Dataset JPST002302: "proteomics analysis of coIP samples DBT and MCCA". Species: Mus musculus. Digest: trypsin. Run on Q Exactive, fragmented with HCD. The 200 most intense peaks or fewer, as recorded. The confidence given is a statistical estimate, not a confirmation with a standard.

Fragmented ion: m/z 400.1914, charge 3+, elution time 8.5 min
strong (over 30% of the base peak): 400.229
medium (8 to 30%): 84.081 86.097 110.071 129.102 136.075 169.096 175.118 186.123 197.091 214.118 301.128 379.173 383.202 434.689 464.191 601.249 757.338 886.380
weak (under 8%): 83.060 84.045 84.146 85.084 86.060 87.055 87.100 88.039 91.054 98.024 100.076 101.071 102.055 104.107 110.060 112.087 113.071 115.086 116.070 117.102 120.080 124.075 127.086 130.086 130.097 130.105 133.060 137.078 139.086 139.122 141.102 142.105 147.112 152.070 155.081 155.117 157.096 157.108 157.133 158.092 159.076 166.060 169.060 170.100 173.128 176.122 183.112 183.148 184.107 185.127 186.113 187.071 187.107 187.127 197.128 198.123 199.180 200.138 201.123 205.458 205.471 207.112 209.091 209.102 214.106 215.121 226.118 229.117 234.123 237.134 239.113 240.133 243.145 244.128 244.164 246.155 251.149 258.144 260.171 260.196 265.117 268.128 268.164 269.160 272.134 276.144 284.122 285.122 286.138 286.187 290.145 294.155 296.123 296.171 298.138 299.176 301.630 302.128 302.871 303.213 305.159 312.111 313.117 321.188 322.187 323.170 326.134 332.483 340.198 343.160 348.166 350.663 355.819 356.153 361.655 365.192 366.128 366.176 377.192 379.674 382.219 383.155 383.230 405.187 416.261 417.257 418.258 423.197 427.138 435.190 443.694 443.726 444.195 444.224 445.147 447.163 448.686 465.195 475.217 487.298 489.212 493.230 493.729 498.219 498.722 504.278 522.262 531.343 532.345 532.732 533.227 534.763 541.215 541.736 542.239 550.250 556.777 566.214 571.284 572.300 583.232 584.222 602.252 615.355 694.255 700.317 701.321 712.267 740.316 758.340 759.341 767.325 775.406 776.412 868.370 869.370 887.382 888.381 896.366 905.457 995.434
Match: VNVEGVHC(+71.04)DR
Estimated confidence: highly likely
Other candidates: nothing close
Modified residues: propionamide on C8; Calculated monoisotopic mass: 1197.5561 Da; Precursor mass error: -3.1 ppm; Share of listed intensity explained: 51%; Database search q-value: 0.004; Protein match: Laminin subunit alpha-2 (Lama2, Q60675); Location: 1134-1143; Measured neutral mass: 1197.552 Da
Ions assigned: Imm-E-H2O (84.05), Imm-N (87.06), Imm-D (88.04), Imm-E (102.06), Imm-H (110.07), Imm-R-NH3 (112.09), int GV-CO (129.10), int GV-CO isotope (130.11), int GV (157.10), y1-H2O (157.11), y1-NH3 (158.09), int EG-CO (159.08), int EG-H2O (169.06), y1 (175.12), y1 isotope (176.12), a2 (186.12), int EG (187.07), a2 isotope (187.13), b2-NH3 (197.09), int VE-CO (201.12), b2 (214.12), b2 isotope (215.12), int VE (229.12), int VH (237.13), int VEG-H2O (268.13), y2-H2O (272.13), int VEG (286.14), y2 (290.15), int GVH (294.16), y4++ (301.13), y4++ isotope (301.63), y4++ 2nd isotope (302.13), int HC(+71.04) (312.11), int NVE (343.16), y5++ (350.66), y6++ (379.17), y6++ isotope (379.67), int EGVH (423.20), int HC(+71.04)D (427.14), y7-H2O++ (434.69), y7-H2O++ isotope (435.19), y7++ (443.69), y7++ isotope (444.20), y3-NH3 (447.16), y3 (464.19), y3 isotope (465.20), y8++ (493.23), y8++ isotope (493.73), y9-NH3++ (541.74), y9-NH3++ isotope (542.24), y9++ (550.25), y4-NH3 (584.22), y4 (601.25), y4 isotope (602.25), y5 (700.32), y5 isotope (701.32), y6-NH3 (740.32), y6 (757.34), y6 isotope (758.34), y6 2nd isotope (759.34), y7-H2O (868.37), y7-H2O isotope (869.37), y7 (886.38), y7 isotope (887.38), y7 2nd isotope (888.38)